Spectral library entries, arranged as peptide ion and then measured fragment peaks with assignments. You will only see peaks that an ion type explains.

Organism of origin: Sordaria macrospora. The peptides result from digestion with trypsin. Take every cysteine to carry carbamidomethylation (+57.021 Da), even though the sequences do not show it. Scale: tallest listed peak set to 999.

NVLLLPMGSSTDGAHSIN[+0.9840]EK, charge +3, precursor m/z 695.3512
{186.123, 999} = a(2)
{199.180, 164} = int. LL-CO
{201.105, 239} = int. PM-CO
{211.145, 37} = int. LP
{214.119, 685} = b(2)
{227.176, 279} = int. LL
{229.100, 132} = int. PM
{258.145, 241} = y(2)-H2O
{276.155, 402} = y(2)
{286.122, 65} = int. PMG
{299.207, 97} = a(3)
{309.191, 29} = b(3)-H2O
{310.175, 39} = b(3)-NH3
{327.203, 879} = b(3)
{340.260, 26} = int. LLL
{391.183, 343} = y(3)
{412.293, 37} = a(4)
{423.263, 32} = b(4)-NH3
{440.288, 331} = b(4)
{504.260, 23} = y(4)
{553.373, 24} = b(5)
{591.298, 83} = y(5)
{717.814, 35} = y(14)²⁺
{728.354, 78} = y(6)
{757.324, 30} = y(15)-H2O²⁺
{757.829, 120} = y(15)-NH3²⁺
{814.378, 35} = y(16)-NH3²⁺
{822.874, 40} = y(16)²⁺
{838.395, 33} = y(8)-H2O
{856.403, 146} = y(8)
{971.426, 51} = y(9)
{1072.496, 44} = y(10)
{1141.493, 106} = y(11)-H2O
{1246.544, 123} = y(12)
{1286.544, 38} = y(13)-NH3
{1303.575, 504} = y(13)
{1434.596, 170} = y(14)
{1531.665, 968} = y(15)
Confidence: confident

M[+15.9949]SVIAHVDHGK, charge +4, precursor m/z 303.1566
{84.081, 344} = imm(K-NH3)
{86.097, 812} = imm(L/I)
{110.072, 597} = imm(H)
{129.102, 230} = y(1)-H2O
{130.087, 55} = y(1)-NH3
{147.113, 92} = y(1)
{181.109, 47} = int. AH-CO
{186.123, 30} = y(2)-H2O
{187.109, 42} = y(2)-NH3
{195.088, 41} = int. HG
{204.134, 210} = y(2)
{209.103, 270} = int. AH
{209.139, 36} = int. HV-CO
{231.454, 50} = y(6)³⁺
{237.135, 47} = int. HV
{253.092, 29} = int. DH
{255.133, 65} = y(7)³⁺
{278.148, 51} = y(5)²⁺
{292.829, 155} = y(8)³⁺
{308.172, 44} = int. AHV
{322.188, 133} = int. IAH
{341.194, 398} = y(3)
{352.160, 115} = int. HVD
{409.182, 37} = int. VDHG
{423.197, 57} = int. AHVD
{456.218, 205} = y(4)
{537.276, 62} = y(5)-H2O
{555.288, 403} = y(5)
{674.335, 266} = y(6)-H2O
{692.345, 999} = y(6)
{745.371, 124} = y(7)-H2O
{763.381, 926} = y(7)
{876.467, 248} = y(8)
Confidence: confident